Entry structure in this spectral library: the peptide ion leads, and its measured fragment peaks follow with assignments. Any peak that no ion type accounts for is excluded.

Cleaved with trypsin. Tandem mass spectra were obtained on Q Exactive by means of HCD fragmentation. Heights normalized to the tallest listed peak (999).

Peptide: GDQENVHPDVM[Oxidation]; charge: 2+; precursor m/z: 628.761
m/z: 166.053 rel_int: 999 assignment: y1
m/z: 477.203 rel_int: 989 assignment: y4
m/z: 101.072 rel_int: 780 assignment: imm. Q
m/z: 173.057 rel_int: 439 assignment: b2
m/z: 614.260 rel_int: 413 assignment: y5
m/z: 827.373 rel_int: 364 assignment: y7
m/z: 110.072 rel_int: 319 assignment: imm. H
m/z: 265.122 rel_int: 296 assignment: y2
m/z: 301.115 rel_int: 249 assignment: b3
m/z: 145.061 rel_int: 236 assignment: a2
m/z: 892.421 rel_int: 215 assignment: y8-CH4SO
m/z: 780.334 rel_int: 200 assignment: b7
m/z: 102.055 rel_int: 192 assignment: imm. E
m/z: 938.407 rel_int: 170 assignment: y8-H2O
m/z: 992.410 rel_int: 170 assignment: b9
m/z: 312.156 rel_int: 163 assignment: int. PDV
m/z: 713.326 rel_int: 144 assignment: y6
m/z: 533.734 rel_int: 98 assignment: y9-H2O²⁺
m/z: 413.202 rel_int: 97 assignment: y4-CH4SO
m/z: 1067.452 rel_int: 91 assignment: y9-NH3
m/z: 283.104 rel_int: 90 assignment: b3-H2O
m/z: 351.179 rel_int: 86 assignment: int. NVH
m/z: 284.087 rel_int: 79 assignment: b3-NH3
m/z: 449.216 rel_int: 74 assignment: int. VHPD
Reliability: very likely, 90%

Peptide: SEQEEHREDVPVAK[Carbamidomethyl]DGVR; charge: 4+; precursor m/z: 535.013
m/z: 189.087 rel_int: 999 assignment: a2
m/z: 702.394 rel_int: 683 assignment: y6
m/z: 449.760 rel_int: 591 assignment: y8²⁺
m/z: 175.120 rel_int: 544 assignment: y1
m/z: 446.234 rel_int: 528 assignment: y4
m/z: 898.514 rel_int: 474 assignment: y8
m/z: 102.055 rel_int: 449 assignment: imm. E
m/z: 217.083 rel_int: 448 assignment: b2
m/z: 331.211 rel_int: 420 assignment: y3
m/z: 110.072 rel_int: 410 assignment: imm. H
m/z: 620.268 rel_int: 404 assignment: b10²⁺
m/z: 101.071 rel_int: 366 assignment: imm. Q
m/z: 631.356 rel_int: 356 assignment: y5
m/z: 570.738 rel_int: 298 assignment: b9²⁺
m/z: 598.310 rel_int: 279 assignment: y15³⁺
m/z: 316.185 rel_int: 227 assignment: y5²⁺
m/z: 801.465 rel_int: 222 assignment: y7
m/z: 640.994 rel_int: 121 assignment: y16³⁺
m/z: 268.168 rel_int: 115 assignment: int. PVA
m/z: 895.408 rel_int: 113 assignment: b15-NH3²⁺
m/z: 499.298 rel_int: 112 assignment: y9²⁺
m/z: 199.073 rel_int: 96 assignment: b2-H2O
m/z: 351.701 rel_int: 94 assignment: y6²⁺
Reliability: very likely, 90%

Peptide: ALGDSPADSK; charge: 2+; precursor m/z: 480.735
m/z: 157.134 rel_int: 999 assignment: a2
m/z: 129.103 rel_int: 739 assignment: y1-H2O
m/z: 776.341 rel_int: 608 assignment: y8
m/z: 147.113 rel_int: 405 assignment: y1
m/z: 185.129 rel_int: 291 assignment: b2
m/z: 130.087 rel_int: 253 assignment: y1-NH3
m/z: 604.295 rel_int: 204 assignment: y6
m/z: 234.146 rel_int: 104 assignment: y2
m/z: 719.329 rel_int: 71 assignment: y7
m/z: 758.340 rel_int: 62 assignment: y8-H2O
m/z: 349.174 rel_int: 56 assignment: y3
m/z: 101.108 rel_int: 44 assignment: imm. K
Reliability: near certain, 99%

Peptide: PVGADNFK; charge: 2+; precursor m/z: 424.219
m/z: 169.134 rel_int: 999 assignment: a2
m/z: 651.310 rel_int: 801 assignment: y6
m/z: 750.379 rel_int: 410 assignment: y7
m/z: 197.129 rel_int: 173 assignment: b2
m/z: 120.081 rel_int: 130 assignment: imm. F
m/z: 129.102 rel_int: 128 assignment: y1-H2O
m/z: 408.225 rel_int: 125 assignment: y3
m/z: 294.181 rel_int: 109 assignment: y2
m/z: 147.113 rel_int: 99 assignment: y1
m/z: 130.087 rel_int: 59 assignment: y1-NH3
m/z: 358.136 rel_int: 54 assignment: int. GADN
m/z: 523.252 rel_int: 53 assignment: y4
m/z: 634.284 rel_int: 52 assignment: y6-NH3
m/z: 391.198 rel_int: 44 assignment: y3-NH3
m/z: 506.221 rel_int: 41 assignment: y4-NH3
m/z: 230.077 rel_int: 40 assignment: int. DN
m/z: 594.288 rel_int: 40 assignment: y5
m/z: 254.150 rel_int: 32 assignment: b3
m/z: 733.356 rel_int: 29 assignment: y7-NH3
m/z: 554.258 rel_int: 23 assignment: b6
m/z: 440.213 rel_int: 22 assignment: b5
m/z: 234.124 rel_int: 20 assignment: int. NF-CO
m/z: 244.093 rel_int: 19 assignment: int. GAD
m/z: 732.373 rel_int: 18 assignment: y7-H2O
m/z: 325.189 rel_int: 18 assignment: b4
m/z: 633.299 rel_int: 18 assignment: y6-H2O
m/z: 276.171 rel_int: 15 assignment: y2-H2O
m/z: 537.231 rel_int: 15 assignment: b6-NH3
m/z: 262.119 rel_int: 14 assignment: int. NF
m/z: 343.162 rel_int: 14 assignment: int. VGAD
m/z: 576.280 rel_int: 13 assignment: y5-H2O
m/z: 129.066 rel_int: 13 assignment: int. GA
m/z: 301.114 rel_int: 11 assignment: int. ADN
m/z: 157.097 rel_int: 11 assignment: int. VG
Reliability: near certain, 99%